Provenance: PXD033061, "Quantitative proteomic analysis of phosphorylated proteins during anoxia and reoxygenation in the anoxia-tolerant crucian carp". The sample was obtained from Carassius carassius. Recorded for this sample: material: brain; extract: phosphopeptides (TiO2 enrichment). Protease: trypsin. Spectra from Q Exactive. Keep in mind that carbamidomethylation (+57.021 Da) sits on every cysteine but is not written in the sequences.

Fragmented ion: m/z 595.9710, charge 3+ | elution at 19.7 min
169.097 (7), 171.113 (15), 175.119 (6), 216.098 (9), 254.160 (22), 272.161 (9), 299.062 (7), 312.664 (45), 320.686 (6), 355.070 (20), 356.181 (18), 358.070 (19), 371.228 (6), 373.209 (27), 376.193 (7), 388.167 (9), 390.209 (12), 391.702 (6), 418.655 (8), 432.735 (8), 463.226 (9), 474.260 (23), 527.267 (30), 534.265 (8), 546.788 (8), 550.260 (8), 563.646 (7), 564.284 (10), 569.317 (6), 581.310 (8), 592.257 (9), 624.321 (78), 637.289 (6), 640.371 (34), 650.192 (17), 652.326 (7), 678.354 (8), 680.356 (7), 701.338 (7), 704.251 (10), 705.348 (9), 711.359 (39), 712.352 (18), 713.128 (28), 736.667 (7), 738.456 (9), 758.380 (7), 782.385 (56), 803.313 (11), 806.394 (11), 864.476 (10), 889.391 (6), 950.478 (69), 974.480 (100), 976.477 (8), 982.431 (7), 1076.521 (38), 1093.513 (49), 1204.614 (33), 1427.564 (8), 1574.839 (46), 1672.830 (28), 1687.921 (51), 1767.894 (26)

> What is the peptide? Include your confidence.
IGTLVKGS(+79.97)PAASPHSQR - secure

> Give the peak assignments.
y1 = 175.119, y3 = 390.209, y4 = 527.267, y5 = 624.321, y5 2+ = 312.664, y6 = 711.359, y6 2+ = 356.181, y7 = 782.385, y7 2+ = 391.702, y9 = 950.478, y13 2+ = 701.338, y16 = 1672.830, b2 = 171.113, b3 = 272.161, b16 2+ = 806.394, y11-H3PO4 = 1076.521, y12-H3PO4 = 1204.614, y16-H3PO4 = 1574.839, b8-H3PO4 = 738.456, internal-PA = 169.097, internal-SQ = 216.098, internal-GTLV = 371.228

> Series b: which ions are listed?
b2, b3 and b16.